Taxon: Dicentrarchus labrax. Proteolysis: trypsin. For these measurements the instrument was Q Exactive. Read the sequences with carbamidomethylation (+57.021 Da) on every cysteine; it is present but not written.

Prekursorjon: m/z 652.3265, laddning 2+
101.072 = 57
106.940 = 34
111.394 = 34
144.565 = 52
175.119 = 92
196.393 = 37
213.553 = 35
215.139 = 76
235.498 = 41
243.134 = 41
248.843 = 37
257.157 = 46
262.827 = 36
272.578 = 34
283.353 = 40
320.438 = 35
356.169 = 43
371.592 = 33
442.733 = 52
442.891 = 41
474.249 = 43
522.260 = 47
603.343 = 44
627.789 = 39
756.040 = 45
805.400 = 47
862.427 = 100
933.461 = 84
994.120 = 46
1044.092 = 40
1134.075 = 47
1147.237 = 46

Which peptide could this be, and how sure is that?
LEQAGSDLSVER - 99%

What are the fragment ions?
  101.07 imm. Q
  175.12 y1
  215.14 a2
  243.13 b2
  522.26 y10-H2O++
  603.34 y5
  805.40 y7
  862.43 y8
  933.46 y9

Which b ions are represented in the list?
b2.